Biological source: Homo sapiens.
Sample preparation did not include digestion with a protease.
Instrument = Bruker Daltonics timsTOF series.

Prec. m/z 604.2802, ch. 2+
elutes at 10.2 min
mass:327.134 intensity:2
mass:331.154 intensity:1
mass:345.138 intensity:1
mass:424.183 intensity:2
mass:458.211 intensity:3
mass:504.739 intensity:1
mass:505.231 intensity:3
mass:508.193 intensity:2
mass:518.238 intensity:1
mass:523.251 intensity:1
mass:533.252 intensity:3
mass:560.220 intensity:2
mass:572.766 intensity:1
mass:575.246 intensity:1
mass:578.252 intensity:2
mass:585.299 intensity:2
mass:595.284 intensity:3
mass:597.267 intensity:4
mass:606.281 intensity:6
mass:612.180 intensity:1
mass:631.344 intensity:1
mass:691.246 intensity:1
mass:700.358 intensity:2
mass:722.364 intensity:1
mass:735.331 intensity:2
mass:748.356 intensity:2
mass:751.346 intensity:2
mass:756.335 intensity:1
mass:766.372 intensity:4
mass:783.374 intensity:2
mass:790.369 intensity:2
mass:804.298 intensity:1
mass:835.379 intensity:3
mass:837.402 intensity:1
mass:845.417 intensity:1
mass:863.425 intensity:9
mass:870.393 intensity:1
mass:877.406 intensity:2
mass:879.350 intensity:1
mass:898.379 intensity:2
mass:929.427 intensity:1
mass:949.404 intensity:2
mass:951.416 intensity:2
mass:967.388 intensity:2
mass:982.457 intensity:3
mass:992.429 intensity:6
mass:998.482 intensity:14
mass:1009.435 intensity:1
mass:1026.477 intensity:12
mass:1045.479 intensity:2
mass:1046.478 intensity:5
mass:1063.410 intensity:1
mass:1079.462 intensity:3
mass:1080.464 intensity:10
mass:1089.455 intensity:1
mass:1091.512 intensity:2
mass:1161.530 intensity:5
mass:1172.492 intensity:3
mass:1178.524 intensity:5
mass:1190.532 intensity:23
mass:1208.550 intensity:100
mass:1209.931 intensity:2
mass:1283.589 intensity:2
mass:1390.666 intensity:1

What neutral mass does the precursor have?
Take the m/z, subtract 1.00728, multiply what remains by 2, and you get 1206.546 Da.

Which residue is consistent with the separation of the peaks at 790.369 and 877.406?
Gap of 87.037 observed, consistent with residue mass 87.032 for serine (S).

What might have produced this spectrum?
KSDSGKPYYY
How sure: 0.99

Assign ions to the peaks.
| m/z | ion |
|---|---|
| 345.14 | y2 |
| 508.19 | y3 |
| 790.37 | y6 |
| 877.41 | y7 |
| 992.43 | y8 |
| 1079.46 | y9 |
| 331.15 | b3 |
| 700.36 | b7 |
| 863.43 | b8 |
| 1026.48 | b9 |
| 327.13 | y2-H2O |
| 585.30 | b6-H2O |
| 845.42 | b8-H2O |
| 1009.44 | b9-NH3 |
| 504.74 | b9-H2O 2+ |
| 505.23 | b9-NH3 2+ |
| 998.48 | a9 |
| 595.28 | parent-H2O 2+ |